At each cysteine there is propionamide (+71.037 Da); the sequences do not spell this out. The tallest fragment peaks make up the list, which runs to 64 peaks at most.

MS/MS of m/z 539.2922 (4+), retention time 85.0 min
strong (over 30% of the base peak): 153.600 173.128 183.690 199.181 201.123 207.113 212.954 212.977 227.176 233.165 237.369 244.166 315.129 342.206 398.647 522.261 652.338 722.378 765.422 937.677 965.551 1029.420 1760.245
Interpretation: LLDAQVDSSFLSLLDGHVPK (confidence 90%)
Elemental formula: C97H156N24O31
Calculated mass: 2153.1368 Da
Share of listed intensity explained: 43%
Bonds covered: 6 of 19
What each peak is:
199.18 a2
227.18 b2
244.17 y2
315.13 internal DAQ
342.21 b3
652.34 y6
765.42 y7
965.55 y9

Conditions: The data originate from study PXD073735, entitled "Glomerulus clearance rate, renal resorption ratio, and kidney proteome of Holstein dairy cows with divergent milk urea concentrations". Material from Bos taurus was analysed. Recorded for this sample: strain: German Holstein; material: kidney cortex and medulla; medium: total mixed ration, 15% crude protein. Enzymatic digestion was performed using trypsin. What were the spectra measured on? Q Exactive HF.